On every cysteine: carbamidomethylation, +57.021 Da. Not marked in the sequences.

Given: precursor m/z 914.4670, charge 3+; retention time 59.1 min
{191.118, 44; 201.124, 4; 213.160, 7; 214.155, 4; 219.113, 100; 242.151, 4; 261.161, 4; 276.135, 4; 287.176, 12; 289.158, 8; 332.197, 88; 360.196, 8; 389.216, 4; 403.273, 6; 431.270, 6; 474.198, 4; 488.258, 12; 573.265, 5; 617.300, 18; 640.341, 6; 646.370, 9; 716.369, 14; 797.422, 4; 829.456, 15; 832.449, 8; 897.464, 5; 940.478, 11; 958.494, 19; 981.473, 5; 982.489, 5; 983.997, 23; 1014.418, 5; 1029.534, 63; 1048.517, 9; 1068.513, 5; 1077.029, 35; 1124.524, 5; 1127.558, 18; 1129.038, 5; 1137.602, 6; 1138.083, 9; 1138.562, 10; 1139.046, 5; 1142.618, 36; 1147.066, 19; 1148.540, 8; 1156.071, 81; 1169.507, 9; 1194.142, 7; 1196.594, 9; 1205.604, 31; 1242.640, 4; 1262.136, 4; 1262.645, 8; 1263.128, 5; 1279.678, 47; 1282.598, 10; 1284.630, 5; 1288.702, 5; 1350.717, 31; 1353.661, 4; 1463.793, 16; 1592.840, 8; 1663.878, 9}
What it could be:
  AFLVGTGESSEAELAHIAELVEQAGGR, 99%
PTMs: none; Theoretical neutral mass: 2740.3668 Da; Matched intensity: 83%; Bonds covered: 21 of 26; Observed mass: 2740.379 Da
Peak assignments:
{191.118, 44 a2; 201.124, 4 unknown; 213.160, 7 LV internal; 214.155, 4 unknown; 219.113, 100 b2; 242.151, 4 unknown; 261.161, 4 FL internal; 276.135, 4 unknown; 287.176, 12 unknown; 289.158, 8 y3; 332.197, 88 b3; 360.196, 8 y4; 389.216, 4 unknown; 403.273, 6 a4; 431.270, 6 b4; 474.198, 4 unknown; 488.258, 12 y5; 573.265, 5 unknown; 617.300, 18 y6; 640.341, 6 y12++; 646.370, 9 unknown; 716.369, 14 y7; 797.422, 4 unknown; 829.456, 15 y8; 832.449, 8 y16++; 897.464, 5 unknown; 940.478, 11 y18++; 958.494, 19 y9; 981.473, 5 unknown; 982.489, 5 unknown; 983.997, 23 y19++; 1014.418, 5 unknown; 1029.534, 63 y10; 1048.517, 9 y20++; 1068.513, 5 y21-NH3++; 1077.029, 35 y21++; 1124.524, 5 unknown; 1127.558, 18 b22++; 1129.038, 5 unknown; 1137.602, 6 unknown; 1138.083, 9 unknown; 1138.562, 10 unknown; 1139.046, 5 unknown; 1142.618, 36 y11; 1147.066, 19 y23-H2O++; 1148.540, 8 unknown; 1156.071, 81 y23++; 1169.507, 9 unknown; 1194.142, 7 unknown; 1196.594, 9 y24-H2O++; 1205.604, 31 y24++; 1242.640, 4 unknown; 1262.136, 4 y25++; 1262.645, 8 y12-NH3; 1263.128, 5 unknown; 1279.678, 47 y12; 1282.598, 10 unknown; 1284.630, 5 unknown; 1288.702, 5 unknown; 1350.717, 31 y13; 1353.661, 4 unknown; 1463.793, 16 y14; 1592.840, 8 y15; 1663.878, 9 y16}

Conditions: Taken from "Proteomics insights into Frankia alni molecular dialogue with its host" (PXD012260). This sample is of Frankia alni ACN14a origin. Experimental condition: strain: ACN14a. Proteins were subjected to digestion with trypsin. For these measurements the instrument was Q Exactive.